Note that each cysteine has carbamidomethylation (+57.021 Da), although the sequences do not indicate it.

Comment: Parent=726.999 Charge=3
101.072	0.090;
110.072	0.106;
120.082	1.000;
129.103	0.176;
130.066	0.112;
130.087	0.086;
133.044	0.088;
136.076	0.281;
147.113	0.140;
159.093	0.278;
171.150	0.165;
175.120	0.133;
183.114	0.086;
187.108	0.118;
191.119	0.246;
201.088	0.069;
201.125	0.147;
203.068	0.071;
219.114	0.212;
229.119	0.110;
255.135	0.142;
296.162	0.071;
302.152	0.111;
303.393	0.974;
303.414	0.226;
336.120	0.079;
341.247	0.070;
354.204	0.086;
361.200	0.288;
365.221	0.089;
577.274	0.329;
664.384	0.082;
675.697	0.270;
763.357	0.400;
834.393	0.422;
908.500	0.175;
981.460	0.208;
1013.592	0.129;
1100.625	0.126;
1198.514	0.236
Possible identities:
  AFVSQDGYLGCFAWSEWR (probable)
Molecular formula: C101H135N25O28S
Matched intensity: 54%
Backbone bonds with an ion: 8 of 17
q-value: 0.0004
Measured neutral mass: 2177.975 Da
Order not fixed by the main ion series: A1-F2, V3-L9, G10-C11, S15-E16
Assignments: 175.120 y1 +R | 361.200 y2 +W | 577.274 y4 +SE | 763.357 y5 +W | 834.393 y6 +A | 219.114 b2 +AF | 981.460 b9 | 1198.514 b11 +GC | 191.119 a2 | 187.108 VS internal | 336.120 DGY internal | 101.072 immonium Q | 120.082 immonium F | 133.044 immonium C(cam) | 136.076 immonium Y | 159.093 immonium W

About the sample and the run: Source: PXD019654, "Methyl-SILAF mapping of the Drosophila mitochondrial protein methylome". organism=Drosophila melanogaster. Proteolysis: trypsin. Fragment ions were generated by HCD.